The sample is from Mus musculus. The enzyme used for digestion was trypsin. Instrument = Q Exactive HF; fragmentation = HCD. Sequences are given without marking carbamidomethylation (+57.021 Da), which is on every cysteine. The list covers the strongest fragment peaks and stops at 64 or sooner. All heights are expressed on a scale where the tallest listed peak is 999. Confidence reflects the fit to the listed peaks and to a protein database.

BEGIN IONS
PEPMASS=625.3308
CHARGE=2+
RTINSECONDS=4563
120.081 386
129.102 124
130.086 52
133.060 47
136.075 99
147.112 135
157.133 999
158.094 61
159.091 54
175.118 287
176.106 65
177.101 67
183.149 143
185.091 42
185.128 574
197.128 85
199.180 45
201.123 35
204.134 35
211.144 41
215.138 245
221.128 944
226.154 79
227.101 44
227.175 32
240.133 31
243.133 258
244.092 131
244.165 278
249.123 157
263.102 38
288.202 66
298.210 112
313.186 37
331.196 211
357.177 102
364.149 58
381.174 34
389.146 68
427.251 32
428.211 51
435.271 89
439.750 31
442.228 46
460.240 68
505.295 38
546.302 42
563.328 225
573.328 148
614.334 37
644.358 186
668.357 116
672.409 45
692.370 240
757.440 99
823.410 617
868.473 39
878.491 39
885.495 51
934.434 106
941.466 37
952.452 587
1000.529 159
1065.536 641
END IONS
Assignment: AILEMEQFIR
Confidence in the match: secure, 99%
Elemental formula: C56H92N14O16S
Precursor error: -5.3 ppm
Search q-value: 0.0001
Residues whose order the peaks leave open: A1-I2
Marked peaks:
120.081: immonium F
157.133: a2
158.094: y1-NH3
175.118: y1
185.128: b2
199.180: int(IL-CO)
215.138: int(LE-CO)
227.175: int(IL)
243.133: int(LE)
288.202: y2
298.210: b3
389.146: int(MEQ)
427.251: b4
435.271: y3
546.302: y4-NH3
563.328: y4
692.370: y5
823.410: y6
934.434: y7-H2O
952.452: y7
1065.536: y8